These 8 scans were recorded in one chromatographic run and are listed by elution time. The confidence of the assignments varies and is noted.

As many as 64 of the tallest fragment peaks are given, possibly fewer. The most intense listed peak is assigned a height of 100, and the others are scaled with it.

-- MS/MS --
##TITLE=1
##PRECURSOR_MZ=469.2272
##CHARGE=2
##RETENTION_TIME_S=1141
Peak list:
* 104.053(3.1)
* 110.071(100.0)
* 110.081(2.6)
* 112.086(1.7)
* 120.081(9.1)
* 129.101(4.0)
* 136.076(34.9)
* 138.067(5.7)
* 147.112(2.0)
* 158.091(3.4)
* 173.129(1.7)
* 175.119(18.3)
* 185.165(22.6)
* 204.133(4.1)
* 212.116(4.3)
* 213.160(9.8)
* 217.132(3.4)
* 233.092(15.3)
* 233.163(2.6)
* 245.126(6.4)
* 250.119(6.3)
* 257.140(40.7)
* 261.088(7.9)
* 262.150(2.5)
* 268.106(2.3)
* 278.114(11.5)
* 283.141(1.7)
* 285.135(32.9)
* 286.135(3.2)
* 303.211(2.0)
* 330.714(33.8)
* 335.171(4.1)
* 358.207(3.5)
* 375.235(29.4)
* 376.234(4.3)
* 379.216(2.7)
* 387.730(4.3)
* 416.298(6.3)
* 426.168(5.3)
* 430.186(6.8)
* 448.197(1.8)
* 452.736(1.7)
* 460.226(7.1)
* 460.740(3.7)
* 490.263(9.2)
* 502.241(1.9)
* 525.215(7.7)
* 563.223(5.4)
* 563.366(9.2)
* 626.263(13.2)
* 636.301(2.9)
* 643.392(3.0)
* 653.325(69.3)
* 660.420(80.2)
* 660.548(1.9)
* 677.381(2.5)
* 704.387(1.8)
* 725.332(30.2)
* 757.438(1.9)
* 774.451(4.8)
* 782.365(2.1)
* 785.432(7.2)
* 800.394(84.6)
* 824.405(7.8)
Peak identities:
y1 +R	175.12
y2 +S	262.15
y3 +L	375.24
y4 +D	490.26
y5 +Y	653.33
y6 +F	800.39
b2 +HF	285.14
b3 +Y	448.20
b4 +D	563.22
y1-NH3	158.09
y2-NH3	245.13
y3-NH3	358.21
y5-NH3	636.30
b3-H2O	430.19
a2	257.14
p-H2O^2+	460.23
int. FYD	426.17
imm(H)	110.07
imm(R-NH3)	112.09
imm(F)	120.08
imm(Y)	136.08
Sequence: HFYDLSR
Match probability: 90%
Probably co-isolated: IVVTSCMGK (2+, m/z 469.25): y1 147.11, y2 204.13, b2 213.16, y5 525.22, y6 626.26, y7 725.33, y8 824.41

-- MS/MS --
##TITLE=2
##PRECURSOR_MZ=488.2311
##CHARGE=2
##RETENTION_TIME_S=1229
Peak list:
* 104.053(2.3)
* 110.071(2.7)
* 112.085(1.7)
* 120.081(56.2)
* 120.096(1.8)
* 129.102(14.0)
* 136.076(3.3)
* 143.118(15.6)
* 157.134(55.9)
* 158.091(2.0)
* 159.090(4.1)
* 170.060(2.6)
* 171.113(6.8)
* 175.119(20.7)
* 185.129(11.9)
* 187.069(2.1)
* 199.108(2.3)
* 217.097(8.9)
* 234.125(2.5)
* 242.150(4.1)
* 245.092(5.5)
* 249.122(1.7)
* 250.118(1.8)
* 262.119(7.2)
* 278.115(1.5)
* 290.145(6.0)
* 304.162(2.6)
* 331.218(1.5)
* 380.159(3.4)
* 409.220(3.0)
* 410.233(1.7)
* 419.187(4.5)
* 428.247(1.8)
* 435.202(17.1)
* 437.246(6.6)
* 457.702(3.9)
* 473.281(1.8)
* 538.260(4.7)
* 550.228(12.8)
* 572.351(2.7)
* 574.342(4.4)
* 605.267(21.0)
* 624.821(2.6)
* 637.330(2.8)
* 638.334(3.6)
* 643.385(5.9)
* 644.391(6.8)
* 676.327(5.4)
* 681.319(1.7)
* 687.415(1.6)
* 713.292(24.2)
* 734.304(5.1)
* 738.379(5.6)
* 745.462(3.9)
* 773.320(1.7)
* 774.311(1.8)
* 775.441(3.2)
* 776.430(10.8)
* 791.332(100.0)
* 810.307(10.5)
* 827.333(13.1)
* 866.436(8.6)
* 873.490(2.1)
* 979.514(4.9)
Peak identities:
y1 +R	175.12
y2 +D	290.15
y3 +E	419.19
y4 +W	605.27
y5 +E	734.30
y6 +G	791.33
b2 +AI	185.13
b3 +G	242.15
y1-NH3	158.09
y6-H2O	773.32
y6-NH3	774.31
a2	157.13
imm(R-NH3)	112.09
imm(W)	159.09
Sequence: AIGEWEDR
Match probability: 99%
Probably co-isolated: GIEGKIQTVEYAR (3+, m/z 488.60): b2 171.11, y3 409.22, y4 538.26, y5 637.33, y6 738.38, y7 866.44, y8 979.51

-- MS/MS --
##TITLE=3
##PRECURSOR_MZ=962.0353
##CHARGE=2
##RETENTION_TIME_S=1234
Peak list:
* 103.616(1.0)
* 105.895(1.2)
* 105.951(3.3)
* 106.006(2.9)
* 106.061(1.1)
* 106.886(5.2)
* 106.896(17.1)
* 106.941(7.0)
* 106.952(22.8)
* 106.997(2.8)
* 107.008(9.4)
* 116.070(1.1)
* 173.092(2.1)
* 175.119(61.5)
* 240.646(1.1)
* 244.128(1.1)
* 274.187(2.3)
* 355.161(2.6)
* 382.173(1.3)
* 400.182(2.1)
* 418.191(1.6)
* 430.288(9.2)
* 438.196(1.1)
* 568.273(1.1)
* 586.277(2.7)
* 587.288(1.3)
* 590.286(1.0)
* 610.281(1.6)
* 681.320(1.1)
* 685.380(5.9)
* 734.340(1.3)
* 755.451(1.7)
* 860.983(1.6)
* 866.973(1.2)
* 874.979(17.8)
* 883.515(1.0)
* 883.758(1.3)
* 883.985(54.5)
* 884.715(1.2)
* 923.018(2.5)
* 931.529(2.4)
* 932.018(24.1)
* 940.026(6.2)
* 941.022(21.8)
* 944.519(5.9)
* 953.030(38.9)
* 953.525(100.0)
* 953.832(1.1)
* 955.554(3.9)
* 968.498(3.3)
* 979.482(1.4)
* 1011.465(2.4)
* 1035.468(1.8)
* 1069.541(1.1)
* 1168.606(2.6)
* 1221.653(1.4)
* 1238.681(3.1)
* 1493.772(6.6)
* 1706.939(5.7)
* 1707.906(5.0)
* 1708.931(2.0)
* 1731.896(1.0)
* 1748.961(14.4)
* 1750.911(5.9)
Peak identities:
y1 +R	175.12
y3 +VR	430.29
y6 +PVE	755.45
y8 +TV	955.55
y11 +PGE	1238.68
b7	685.38
b10 +PGE	968.50
b11 +T	1069.54
b12 +V	1168.61
b15 +PVE	1493.77
b17 +VR	1748.96
b17^2+	874.98
y11-NH3	1221.65
p-H2O^2+	953.03
p-NH3^2+	953.53
Sequence: AAMVGVRPGETVPVEVRR
Match probability: 90%

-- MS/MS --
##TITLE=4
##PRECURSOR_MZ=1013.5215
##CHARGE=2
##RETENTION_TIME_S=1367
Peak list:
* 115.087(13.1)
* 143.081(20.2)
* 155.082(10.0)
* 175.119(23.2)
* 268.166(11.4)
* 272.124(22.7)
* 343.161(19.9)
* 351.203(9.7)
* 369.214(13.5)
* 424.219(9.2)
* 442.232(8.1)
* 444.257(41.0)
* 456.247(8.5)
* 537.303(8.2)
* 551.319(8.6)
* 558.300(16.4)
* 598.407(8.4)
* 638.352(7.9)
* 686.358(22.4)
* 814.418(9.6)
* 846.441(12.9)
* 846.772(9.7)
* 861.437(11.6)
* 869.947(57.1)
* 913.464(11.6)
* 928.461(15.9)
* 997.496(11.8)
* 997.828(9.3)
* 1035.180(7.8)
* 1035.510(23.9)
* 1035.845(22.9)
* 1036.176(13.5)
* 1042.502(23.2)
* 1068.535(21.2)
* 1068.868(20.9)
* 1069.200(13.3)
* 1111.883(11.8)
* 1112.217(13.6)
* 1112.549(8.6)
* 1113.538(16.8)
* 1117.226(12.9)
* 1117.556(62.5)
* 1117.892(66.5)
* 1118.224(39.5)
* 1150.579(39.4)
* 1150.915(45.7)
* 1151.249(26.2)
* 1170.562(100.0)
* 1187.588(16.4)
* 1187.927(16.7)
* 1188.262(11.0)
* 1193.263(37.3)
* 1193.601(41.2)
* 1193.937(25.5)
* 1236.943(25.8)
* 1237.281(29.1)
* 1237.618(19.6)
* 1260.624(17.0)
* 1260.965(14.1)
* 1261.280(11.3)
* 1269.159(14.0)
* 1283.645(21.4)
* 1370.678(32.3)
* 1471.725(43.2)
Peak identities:
y1 +R	175.12
y4 +PTA	444.26
y5 +N	558.30
y7 +GA	686.36
y8 +Q	814.42
y9 +N	928.46
y10 +N	1042.50
y11 +A	1113.54
y12 +G	1170.56
y13 +I	1283.65
y14 +S	1370.68
y15 +T	1471.73
y18^2+ +PGI	869.95
y19^2+ +S	913.46
b5	442.23
y18-NH3^2+	861.44
b5-H2O	424.22
b6-H2O	537.30
b7-H2O	638.35
int. PGI	268.17
int. SSP	272.12
int. PGIT	369.21
int. PGITS	456.25
Sequence: LSSPGITSIGANNQGANPTAR
Match probability: 99%

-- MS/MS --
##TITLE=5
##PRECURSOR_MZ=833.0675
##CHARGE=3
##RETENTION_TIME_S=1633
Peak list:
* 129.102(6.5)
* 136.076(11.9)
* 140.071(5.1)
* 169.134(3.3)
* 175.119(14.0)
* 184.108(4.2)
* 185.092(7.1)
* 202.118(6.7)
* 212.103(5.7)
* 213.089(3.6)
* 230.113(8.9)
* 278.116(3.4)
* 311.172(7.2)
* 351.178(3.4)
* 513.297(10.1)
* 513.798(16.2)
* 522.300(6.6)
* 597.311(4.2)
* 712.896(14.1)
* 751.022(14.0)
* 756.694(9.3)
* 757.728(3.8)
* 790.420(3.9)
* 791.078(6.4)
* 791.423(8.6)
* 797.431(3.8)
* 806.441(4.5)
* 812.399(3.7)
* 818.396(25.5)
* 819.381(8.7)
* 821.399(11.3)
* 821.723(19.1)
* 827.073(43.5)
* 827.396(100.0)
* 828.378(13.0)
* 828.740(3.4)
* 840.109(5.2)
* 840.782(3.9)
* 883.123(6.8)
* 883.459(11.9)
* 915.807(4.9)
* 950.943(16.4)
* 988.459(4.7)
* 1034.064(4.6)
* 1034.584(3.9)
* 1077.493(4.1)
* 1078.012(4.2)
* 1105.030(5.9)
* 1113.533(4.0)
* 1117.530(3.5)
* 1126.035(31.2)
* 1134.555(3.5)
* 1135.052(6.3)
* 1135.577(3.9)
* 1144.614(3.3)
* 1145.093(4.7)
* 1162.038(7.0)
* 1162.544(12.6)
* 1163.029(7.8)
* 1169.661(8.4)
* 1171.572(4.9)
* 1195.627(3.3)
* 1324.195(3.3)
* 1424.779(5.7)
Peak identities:
y1 +R	175.12
y4 +FLS	522.30
y15^2+	950.94
y19^3+	756.69
b2 +QT	230.11
b6	597.31
b20^2+	1162.04
y6-NH3	790.42
y18-NH3^2+	1077.49
y19-NH3^2+	1126.04
b2-H2O	212.10
b2-NH3	213.09
a2	202.12
p-NH3^3+	827.40
imm(Y)	136.08
b20^2+ isotope	1162.54
Sequence: QTPGGRPTNMNMNQYREFLSR
Match probability: 60%

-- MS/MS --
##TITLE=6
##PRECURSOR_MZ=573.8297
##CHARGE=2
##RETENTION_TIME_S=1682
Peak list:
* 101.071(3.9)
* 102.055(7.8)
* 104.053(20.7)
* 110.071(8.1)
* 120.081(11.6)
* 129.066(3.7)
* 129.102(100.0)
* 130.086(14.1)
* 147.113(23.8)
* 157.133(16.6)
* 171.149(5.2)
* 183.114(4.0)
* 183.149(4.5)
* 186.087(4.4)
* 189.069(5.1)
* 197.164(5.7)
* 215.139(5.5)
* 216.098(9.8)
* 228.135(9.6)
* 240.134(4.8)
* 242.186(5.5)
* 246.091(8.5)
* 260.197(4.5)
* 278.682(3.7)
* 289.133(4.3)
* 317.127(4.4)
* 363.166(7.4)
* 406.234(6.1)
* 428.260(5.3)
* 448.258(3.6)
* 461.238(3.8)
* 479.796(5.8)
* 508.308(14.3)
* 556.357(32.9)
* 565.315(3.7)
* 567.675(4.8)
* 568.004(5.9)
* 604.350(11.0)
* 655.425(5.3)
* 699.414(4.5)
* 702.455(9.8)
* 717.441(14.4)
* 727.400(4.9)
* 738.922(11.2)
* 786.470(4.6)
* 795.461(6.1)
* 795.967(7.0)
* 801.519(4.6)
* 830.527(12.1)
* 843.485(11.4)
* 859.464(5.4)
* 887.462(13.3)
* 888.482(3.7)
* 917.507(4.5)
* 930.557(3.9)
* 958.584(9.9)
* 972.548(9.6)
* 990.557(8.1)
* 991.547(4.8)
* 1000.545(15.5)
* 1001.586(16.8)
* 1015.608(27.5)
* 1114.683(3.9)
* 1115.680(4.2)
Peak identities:
y1 +K	147.11
y2 +L	260.20
y4 +GM	448.26
y6 +LR	717.44
y7 +L	830.53
y9 +GA	958.58
y9^2+	479.80
y10 +G	1015.61
y10^2+	508.31
b2 +MG	189.07
b3 +G	246.09
b4 +A	317.13
b9	887.46
b10 +L	1000.55
y1-H2O	129.10
y1-NH3	130.09
y2-H2O	242.19
a4	289.13
a9	859.46
a10	972.55
p-NH3^2+	565.32
int. GGA	186.09
imm(M)	104.05
Sequence: MGGALLRGMLK
Match probability: 99%
Probably co-isolated: GAVVNASEFGMVPGVRK (3+, m/z 573.30): b2 129.07, b3 228.14, y5 556.36, y6 655.43, y7 786.47, y8 843.49, y9 990.56

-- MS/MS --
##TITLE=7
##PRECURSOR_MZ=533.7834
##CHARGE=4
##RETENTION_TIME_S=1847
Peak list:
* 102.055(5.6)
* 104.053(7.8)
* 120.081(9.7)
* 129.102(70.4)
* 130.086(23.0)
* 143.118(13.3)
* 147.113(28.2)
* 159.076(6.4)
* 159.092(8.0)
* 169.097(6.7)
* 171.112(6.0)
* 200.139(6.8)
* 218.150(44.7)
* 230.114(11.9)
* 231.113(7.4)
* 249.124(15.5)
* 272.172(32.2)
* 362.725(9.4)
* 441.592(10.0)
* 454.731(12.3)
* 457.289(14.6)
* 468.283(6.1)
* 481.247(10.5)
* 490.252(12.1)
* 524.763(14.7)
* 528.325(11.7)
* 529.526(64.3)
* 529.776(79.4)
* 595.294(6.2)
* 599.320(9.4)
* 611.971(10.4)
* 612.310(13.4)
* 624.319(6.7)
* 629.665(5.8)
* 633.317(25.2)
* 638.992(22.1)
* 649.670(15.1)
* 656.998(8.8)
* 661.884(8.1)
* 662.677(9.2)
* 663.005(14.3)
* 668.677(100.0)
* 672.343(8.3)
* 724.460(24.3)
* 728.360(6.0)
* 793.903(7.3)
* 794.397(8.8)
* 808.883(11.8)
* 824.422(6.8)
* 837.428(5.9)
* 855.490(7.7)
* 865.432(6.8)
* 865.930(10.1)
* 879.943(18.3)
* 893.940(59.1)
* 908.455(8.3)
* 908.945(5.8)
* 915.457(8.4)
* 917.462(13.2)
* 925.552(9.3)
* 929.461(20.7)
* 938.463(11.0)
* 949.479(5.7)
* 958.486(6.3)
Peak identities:
y1 +K	147.11
y2 +A	218.15
y15^2+	917.46
y15^3+	611.97
y16^3+ +L	649.67
y17^3+ +G	668.68
b16^3+	638.99
b17^3+ +A	662.68
y1-H2O	129.10
y1-NH3	130.09
y2-H2O	200.14
y8-H2O	958.49
y15-H2O^2+	908.46
y15-NH3^2+	908.95
b2-NH3	169.10
b16-NH3^2+	949.48
p-NH3^4+	529.53
imm(E)	102.06
imm(M)	104.05
imm(W)	159.09
p-NH3^4+ isotope	529.78
y15^3+ isotope	612.31
Sequence: KGLAALREMWTWRDAEAK
Match probability: 90%

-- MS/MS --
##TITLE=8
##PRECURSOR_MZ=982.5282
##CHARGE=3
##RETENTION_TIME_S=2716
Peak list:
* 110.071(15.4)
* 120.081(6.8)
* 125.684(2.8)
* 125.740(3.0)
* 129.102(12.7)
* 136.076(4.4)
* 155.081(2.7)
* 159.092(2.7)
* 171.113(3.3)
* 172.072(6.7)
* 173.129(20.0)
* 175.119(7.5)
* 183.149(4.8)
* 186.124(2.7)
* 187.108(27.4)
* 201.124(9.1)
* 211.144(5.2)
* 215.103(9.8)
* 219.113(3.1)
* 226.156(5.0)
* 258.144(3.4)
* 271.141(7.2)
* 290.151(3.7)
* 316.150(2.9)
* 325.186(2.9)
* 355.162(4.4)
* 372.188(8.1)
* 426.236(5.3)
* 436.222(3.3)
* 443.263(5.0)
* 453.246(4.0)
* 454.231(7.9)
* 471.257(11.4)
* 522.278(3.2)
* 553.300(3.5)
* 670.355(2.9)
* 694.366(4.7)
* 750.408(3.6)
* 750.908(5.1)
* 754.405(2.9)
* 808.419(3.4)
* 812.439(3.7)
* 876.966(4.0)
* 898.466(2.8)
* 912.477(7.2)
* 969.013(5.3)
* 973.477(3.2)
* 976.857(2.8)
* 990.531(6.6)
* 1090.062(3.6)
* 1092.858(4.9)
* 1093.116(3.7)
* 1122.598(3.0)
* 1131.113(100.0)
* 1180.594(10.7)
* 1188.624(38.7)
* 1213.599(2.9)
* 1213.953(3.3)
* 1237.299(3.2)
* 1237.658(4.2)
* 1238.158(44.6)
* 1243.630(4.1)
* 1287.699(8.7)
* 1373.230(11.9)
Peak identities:
y1 +R	175.12
y13^2+	812.44
y14^2+ +E	876.97
y15^2+ +A	912.48
y16^2+ +L	969.01
y19^2+ +PNL	1131.11
y20^2+ +D	1188.62
y21^2+ +V	1238.16
y22^2+ +V	1287.70
y24^2+ +GN	1373.23
b2 +SI	201.12
b3 +G	258.14
b4 +N	372.19
b5 +V	471.26
b4-NH3	355.16
b5-H2O	453.25
b5-NH3	454.23
b6-NH3	553.30
a2	173.13
a5	443.26
p-NH3^3+	976.86
int. GP	155.08
int. IG	171.11
int. GN	172.07
int. VD-CO	187.11
int. VD	215.10
int. GNV	271.14
int. PNL	325.19
imm(F)	120.08
imm(Y)	136.08
Sequence: SIGNVVDPNLLAEQFGPEPVRYYLVR
Match probability: 90%

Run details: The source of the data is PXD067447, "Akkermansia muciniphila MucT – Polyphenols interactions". The sample analysed here came from Akkermansia muciniphila ATCC BAA-835. Protease: trypsin. Acquisition: HCD on Orbitrap Exploris 480.